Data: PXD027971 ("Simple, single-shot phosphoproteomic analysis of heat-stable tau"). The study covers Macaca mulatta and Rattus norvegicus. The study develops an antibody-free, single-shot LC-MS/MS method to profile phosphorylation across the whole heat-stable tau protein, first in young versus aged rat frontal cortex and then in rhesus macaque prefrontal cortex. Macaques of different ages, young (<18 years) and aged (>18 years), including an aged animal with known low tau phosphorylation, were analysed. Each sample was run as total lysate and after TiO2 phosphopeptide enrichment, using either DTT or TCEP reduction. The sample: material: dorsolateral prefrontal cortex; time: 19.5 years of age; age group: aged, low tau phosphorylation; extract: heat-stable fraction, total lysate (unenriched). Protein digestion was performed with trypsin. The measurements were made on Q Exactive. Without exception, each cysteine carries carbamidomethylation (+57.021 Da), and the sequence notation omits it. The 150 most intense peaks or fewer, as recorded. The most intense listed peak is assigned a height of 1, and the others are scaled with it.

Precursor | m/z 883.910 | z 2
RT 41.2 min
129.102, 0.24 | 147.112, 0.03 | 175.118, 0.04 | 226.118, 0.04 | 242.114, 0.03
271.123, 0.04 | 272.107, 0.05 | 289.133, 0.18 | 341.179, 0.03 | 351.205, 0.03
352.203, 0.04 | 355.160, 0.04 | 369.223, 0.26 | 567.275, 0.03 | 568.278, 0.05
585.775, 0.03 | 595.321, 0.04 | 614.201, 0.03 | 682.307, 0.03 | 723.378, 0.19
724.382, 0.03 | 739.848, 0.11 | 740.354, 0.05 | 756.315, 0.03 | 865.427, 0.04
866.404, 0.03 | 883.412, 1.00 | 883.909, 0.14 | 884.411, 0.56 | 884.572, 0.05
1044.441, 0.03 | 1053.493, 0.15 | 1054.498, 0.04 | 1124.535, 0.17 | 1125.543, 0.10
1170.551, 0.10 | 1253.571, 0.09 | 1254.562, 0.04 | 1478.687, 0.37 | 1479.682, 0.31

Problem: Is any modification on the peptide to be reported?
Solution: Negative.

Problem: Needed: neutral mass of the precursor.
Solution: Take the m/z, subtract 1.00728, multiply what remains by 2, and you get 1765.805 Da.

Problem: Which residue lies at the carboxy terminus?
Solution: R (arginine).

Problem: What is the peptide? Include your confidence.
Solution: KCPQEAGASDQPEPPR
Assignment confidence: 0.99

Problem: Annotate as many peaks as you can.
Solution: y14 1478.69 | y14 isotope 1479.68 | y3 369.22 | y6 723.38 | b2 289.13 | y11 1124.54 | y10 1053.49 | parent²⁺ 883.91 | y14²⁺ 739.85 | y11 isotope 1125.54 | y12 1253.57 | y14²⁺ isotope 740.35 | b2-NH3 272.11 | y3-NH3 352.20 | y10 isotope 1054.50 | y5 595.32 | int PQE 355.16 | int PQ 226.12 | b2-H2O 271.12 | y1 175.12 | b10 1044.44 | y6 isotope 724.38 | y13-H2O²⁺ 682.31

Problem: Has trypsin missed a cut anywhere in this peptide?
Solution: 1 left uncut: after K1.